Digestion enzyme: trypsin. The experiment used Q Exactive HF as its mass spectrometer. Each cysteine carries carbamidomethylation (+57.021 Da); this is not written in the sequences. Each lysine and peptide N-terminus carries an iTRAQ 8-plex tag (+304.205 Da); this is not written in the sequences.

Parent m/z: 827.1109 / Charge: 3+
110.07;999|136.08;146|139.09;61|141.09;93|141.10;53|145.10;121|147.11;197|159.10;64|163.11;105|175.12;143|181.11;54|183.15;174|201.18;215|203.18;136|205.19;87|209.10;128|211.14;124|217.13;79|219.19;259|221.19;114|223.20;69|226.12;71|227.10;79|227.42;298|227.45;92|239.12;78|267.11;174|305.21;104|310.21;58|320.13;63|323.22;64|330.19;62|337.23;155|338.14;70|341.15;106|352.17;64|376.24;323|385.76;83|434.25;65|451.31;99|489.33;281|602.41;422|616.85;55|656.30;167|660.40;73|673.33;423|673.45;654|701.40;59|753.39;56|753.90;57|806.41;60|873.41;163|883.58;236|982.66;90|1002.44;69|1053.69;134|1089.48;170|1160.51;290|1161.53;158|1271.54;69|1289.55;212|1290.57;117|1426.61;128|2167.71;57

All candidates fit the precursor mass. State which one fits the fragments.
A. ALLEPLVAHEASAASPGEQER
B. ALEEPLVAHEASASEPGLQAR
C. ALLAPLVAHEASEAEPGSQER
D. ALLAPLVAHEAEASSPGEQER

C, ALLAPLVAHEASEAEPGSQER.

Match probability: 99%
Interpreted peaks: {"y1": 175.12, "y6": 673.33, "y8": 873.41, "y9": 1002.44, "y10": 1089.48, "y11": 1160.51, "y12": 1289.55, "y13": 1426.61, "b1": 376.24, "b2": 489.33, "b3": 602.41, "b4": 673.45, "b6": 883.58, "b7": 982.66, "b8": 1053.69, "b10 2+": 660.40, "y6-NH3": 656.30, "y12-H2O": 1271.54, "int(AH-CO)": 181.11, "int(PL-CO)": 183.15, "int(AH)": 209.10, "int(PL)": 211.14, "int(EP)": 227.10, "int(HE-CO)": 239.12, "int(HE)": 267.11, "int(AHE-H2O)": 320.13, "int(AHE)": 338.14, "imm(H)": 110.07, "intact tag": 305.21}